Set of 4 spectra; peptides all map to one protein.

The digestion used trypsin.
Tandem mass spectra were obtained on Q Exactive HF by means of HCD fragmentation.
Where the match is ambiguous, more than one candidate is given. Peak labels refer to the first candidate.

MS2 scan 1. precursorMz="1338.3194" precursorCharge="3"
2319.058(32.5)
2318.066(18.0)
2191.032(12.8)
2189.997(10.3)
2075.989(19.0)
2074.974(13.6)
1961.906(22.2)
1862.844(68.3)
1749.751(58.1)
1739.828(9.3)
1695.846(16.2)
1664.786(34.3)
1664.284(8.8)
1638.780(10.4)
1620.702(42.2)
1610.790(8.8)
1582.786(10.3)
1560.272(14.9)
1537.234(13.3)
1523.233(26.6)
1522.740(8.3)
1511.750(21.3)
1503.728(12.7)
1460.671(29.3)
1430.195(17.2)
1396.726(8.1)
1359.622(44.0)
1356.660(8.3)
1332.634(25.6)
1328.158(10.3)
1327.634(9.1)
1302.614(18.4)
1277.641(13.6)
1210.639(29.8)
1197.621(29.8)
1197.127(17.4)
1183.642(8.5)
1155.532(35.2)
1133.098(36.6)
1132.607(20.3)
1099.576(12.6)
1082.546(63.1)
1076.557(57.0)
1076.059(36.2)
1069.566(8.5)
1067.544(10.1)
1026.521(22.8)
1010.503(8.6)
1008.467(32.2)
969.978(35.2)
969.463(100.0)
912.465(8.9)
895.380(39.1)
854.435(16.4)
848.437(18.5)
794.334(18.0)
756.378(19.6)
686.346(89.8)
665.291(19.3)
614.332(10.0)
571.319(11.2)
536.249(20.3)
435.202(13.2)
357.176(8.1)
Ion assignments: 357.176 = int DAIG, 435.202 = y3, 536.249 = y4, 571.319 = b5, 665.291 = y5, 686.346 = b6, 756.378 = b13^2+, 794.334 = y6, 848.437 = b15^2+, 854.435 = b8, 895.380 = y7, 912.465 = b17^2+, 969.463 = b9, 969.978 = b18^2+, 1008.467 = y8, 1026.521 = b19^2+, 1067.544 = b20-NH3^2+, 1076.059 = b20^2+, 1076.557 = b20^2+ iso1, 1082.546 = b10, 1132.607 = b21^2+, 1155.532 = y9, 1197.127 = b22^2+, 1197.621 = b22^2+ iso1, 1210.639 = b11, 1302.614 = y10, 1332.634 = prec-NH3^3+, 1359.622 = y11, 1396.726 = b12, 1460.671 = y12, 1511.750 = b13, 1522.740 = y26^2+, 1523.233 = y26^2+ iso1, 1582.786 = b14, 1620.702 = y13, 1664.284 = y29^2+, 1749.751 = y14, 1862.844 = y15, 1961.906 = y16, 2074.974 = y17, 2075.989 = y17 iso1, 2189.997 = y18, 2318.066 = y20, 2319.058 = y20 iso1
Top candidate: LTAERDPADLKWDAIGADLVIEC(cam)TGFFLTEETC(cam)QK
Certainty: confident

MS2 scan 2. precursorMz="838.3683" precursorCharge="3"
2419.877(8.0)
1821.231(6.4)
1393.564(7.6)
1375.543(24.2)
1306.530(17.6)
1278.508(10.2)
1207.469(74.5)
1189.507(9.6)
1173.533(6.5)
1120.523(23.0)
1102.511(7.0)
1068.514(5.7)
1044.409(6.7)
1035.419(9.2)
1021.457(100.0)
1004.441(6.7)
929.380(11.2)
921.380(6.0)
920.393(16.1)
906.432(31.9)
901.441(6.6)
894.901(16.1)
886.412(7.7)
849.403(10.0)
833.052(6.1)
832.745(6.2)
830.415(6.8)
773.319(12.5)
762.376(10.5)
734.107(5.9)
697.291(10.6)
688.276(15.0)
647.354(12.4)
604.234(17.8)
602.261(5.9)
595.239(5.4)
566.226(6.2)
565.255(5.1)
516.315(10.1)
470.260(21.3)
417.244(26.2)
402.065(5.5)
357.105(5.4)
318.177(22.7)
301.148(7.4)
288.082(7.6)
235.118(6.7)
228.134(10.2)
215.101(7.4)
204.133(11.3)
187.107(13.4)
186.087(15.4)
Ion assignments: 187.107 = y2-NH3, 204.133 = y2, 215.101 = int DV, 288.082 = int DGD, 301.148 = y3-NH3, 318.177 = y3, 417.244 = y4, 516.315 = y5, 595.239 = b11-H2O^2+, 602.261 = b5, 604.234 = b11^2+, 647.354 = y6, 688.276 = b13-H2O^2+, 697.291 = b13^2+, 762.376 = y7, 773.319 = b7, 849.403 = y8, 906.432 = y9, 920.393 = b8, 1004.441 = y10-NH3, 1021.457 = y10, 1035.419 = b9, 1102.511 = y11-H2O, 1120.523 = y11, 1207.469 = b11, 1306.530 = b12, 1375.543 = b13-H2O, 1393.564 = b13
Top candidate: YDSVHGNFDGDVSVDGSDMVVNGK
Certainty: confident

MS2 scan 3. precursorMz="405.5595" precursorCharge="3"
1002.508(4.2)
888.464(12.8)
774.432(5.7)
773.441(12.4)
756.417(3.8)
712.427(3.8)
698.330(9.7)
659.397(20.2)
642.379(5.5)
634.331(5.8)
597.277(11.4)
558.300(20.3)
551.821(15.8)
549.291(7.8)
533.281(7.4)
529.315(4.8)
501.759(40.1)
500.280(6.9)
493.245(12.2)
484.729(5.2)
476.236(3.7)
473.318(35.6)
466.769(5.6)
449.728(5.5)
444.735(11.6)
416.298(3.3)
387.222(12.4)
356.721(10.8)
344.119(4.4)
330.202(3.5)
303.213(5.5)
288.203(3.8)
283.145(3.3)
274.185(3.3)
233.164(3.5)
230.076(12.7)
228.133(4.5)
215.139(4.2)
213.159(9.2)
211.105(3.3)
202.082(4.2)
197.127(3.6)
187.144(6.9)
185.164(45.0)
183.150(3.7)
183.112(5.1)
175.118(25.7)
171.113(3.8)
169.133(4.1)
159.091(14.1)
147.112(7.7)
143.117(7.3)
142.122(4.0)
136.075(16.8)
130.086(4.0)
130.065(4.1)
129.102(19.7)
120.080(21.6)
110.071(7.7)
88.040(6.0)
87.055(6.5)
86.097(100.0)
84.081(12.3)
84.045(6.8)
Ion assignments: 84.081 = Imm-K-NH3, 86.097 = Imm-L/I, 87.055 = Imm-N, 88.040 = Imm-D, 143.117 = int GI-CO, 159.091 = Imm-W, 171.113 = int GI, 175.118 = y1, 185.164 = a2, 202.082 = int ND-CO, 213.159 = b2, 228.133 = int LN, 230.076 = int ND, 303.213 = y2, 330.202 = y5^2+, 344.119 = int NDN, 387.222 = y6^2+, 416.298 = y3, 444.735 = y7^2+, 473.318 = y4, 493.245 = y8-NH3^2+, 501.759 = y8^2+, 549.291 = y9-H2O^2+, 558.300 = y9^2+, 659.397 = y5, 756.417 = y6-NH3, 773.441 = y6, 888.464 = y7, 1002.508 = y8
Top candidate: VLNDNWGIKR
Certainty: confident

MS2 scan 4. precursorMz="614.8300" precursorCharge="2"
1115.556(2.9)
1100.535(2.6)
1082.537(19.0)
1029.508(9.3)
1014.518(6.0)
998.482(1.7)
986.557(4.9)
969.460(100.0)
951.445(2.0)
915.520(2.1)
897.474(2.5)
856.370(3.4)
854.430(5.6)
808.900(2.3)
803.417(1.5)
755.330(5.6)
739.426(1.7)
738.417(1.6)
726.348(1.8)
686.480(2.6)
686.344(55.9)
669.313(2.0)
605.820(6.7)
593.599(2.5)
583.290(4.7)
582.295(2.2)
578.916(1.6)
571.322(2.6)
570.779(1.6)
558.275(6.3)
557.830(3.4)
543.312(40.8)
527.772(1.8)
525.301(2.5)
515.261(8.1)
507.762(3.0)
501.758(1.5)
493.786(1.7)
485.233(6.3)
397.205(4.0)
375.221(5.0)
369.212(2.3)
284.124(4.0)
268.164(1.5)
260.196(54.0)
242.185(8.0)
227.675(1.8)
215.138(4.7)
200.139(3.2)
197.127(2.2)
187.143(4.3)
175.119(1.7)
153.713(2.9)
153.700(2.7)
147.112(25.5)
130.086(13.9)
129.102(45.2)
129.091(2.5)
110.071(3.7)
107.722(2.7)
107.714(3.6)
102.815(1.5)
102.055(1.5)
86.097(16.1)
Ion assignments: 86.097 = Imm-L/I, 102.055 = Imm-E, 129.102 = y1-H2O, 130.086 = y1-NH3, 147.112 = y1, 187.143 = a2, 197.127 = b2-H2O, 215.138 = b2, 242.185 = y2-H2O, 260.196 = y2, 268.164 = b3-H2O, 284.124 = int DPA, 375.221 = y3, 397.205 = b4-H2O, 485.233 = b9^2+, 507.762 = y9^2+, 525.301 = y5-H2O, 543.312 = y5, 571.322 = b5, 605.820 = prec-H2O^2+, 669.313 = b6-NH3, 686.344 = b6, 854.430 = b8, 951.445 = b9-H2O, 969.460 = b9, 1014.518 = y9, 1082.537 = b10, 1115.556 = y10
Top candidate: LTAERDPADLK
Certainty: confident

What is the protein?
Glyceraldehyde-3-phosphate dehydrogenase (gap, A0A9E4N6D2, Candidatus Thiodiazotropha).

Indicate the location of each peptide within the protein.
YDSVHGNFDGDVSVDGSDMVVNGK (48-71), LTAERDPADLK (75-85), LTAERDPADLKWDAIGADLVIECTGFFLTEETCQK (75-109), VLNDNWGIKR (162-171).

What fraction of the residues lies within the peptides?
The covered part amounts to 69 of 333 residues (21%).